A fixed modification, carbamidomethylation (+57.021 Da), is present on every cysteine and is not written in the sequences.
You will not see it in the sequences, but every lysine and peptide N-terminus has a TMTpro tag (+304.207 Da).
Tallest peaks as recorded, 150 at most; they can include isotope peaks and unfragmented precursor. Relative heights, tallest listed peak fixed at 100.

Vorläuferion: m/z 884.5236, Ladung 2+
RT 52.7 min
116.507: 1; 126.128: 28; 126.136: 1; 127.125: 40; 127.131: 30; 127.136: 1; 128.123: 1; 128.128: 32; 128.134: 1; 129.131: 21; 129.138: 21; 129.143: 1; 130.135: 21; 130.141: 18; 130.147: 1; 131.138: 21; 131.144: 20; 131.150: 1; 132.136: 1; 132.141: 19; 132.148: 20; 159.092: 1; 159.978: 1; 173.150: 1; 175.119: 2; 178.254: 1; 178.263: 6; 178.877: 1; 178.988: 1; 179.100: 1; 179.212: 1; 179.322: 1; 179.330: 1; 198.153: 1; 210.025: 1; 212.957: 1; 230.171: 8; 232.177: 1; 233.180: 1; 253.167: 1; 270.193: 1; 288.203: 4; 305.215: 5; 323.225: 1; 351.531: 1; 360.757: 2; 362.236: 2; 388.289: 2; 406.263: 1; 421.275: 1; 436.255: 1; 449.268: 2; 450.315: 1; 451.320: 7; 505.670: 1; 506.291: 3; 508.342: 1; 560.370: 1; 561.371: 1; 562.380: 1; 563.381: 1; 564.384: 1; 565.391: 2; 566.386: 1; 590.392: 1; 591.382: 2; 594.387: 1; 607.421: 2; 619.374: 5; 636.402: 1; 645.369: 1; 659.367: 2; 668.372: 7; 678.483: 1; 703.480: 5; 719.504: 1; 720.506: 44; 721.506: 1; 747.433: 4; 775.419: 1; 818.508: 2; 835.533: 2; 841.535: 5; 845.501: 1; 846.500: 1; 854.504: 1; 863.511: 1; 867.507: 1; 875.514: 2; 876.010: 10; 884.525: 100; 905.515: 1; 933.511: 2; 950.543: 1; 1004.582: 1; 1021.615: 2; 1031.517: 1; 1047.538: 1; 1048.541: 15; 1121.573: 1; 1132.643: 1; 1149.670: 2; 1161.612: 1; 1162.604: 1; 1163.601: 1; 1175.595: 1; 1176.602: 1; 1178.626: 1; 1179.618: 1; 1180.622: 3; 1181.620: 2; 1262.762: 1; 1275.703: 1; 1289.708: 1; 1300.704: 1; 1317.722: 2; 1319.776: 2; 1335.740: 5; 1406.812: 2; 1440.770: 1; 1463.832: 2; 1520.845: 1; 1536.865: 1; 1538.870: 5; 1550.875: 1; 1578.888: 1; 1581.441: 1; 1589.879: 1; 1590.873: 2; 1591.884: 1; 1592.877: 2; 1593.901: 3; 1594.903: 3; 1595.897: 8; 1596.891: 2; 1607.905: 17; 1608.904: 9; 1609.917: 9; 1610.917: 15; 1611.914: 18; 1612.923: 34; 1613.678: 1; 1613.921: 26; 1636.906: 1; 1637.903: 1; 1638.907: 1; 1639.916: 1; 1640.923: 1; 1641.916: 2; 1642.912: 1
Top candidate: GSGIQWDLRK
Certainty: 99%
Chemical formula: C67[13C]14H132N18[15N]4O21; Theoretical neutral mass: 1767.0288 Da; Intensity explained: 67%; Protein: NADH dehydrogenase [ubiquinone] iron-sulfur protein 2, mitochondrial (Ndufs2, Q91WD5); Location: 295-304; Taxon: Mus musculus; Neutral mass: 1767.033 Da
Fragment annotation:
126.128: reporter
126.136: reporter
127.125: reporter
127.131: reporter
127.136: reporter
128.123: reporter
128.128: reporter
128.134: reporter
129.131: reporter
129.138: reporter
129.143: reporter
130.135: reporter
130.141: reporter
130.147: reporter
131.138: reporter
131.144: reporter
131.150: reporter
132.136: reporter
132.141: reporter
132.148: reporter
159.092: immonium W
305.215: intact tag
362.236: b1
421.275: a2
449.268: b2
451.320: y1
506.291: b3
590.392: y2-NH3
591.382: a4
607.421: y2
619.374: b4
659.367: b9^2+
703.480: y3-NH3
720.506: y3
721.506: y3 M+1
747.433: b5
818.508: y4-NH3
835.533: y4
875.514: parent-H2O^2+
876.010: parent-NH3^2+
884.525: parent^2+
905.515: a6
933.511: b6
1004.582: y5-NH3
1021.615: y5
1031.517: b7-NH3
1048.541: b7
1132.643: y6-NH3
1149.670: y6
1262.762: y7
1300.704: b9-NH3
1317.722: b9
1319.776: y8
1406.812: y9

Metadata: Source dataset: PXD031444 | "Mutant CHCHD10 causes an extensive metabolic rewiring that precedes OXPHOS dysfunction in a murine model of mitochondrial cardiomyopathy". The sample was sourced from Mus musculus. Experimental condition: material: heart. Proteins were subjected to digestion with trypsin. Fragmentation by HCD; spectra measured on Orbitrap Fusion Lumos.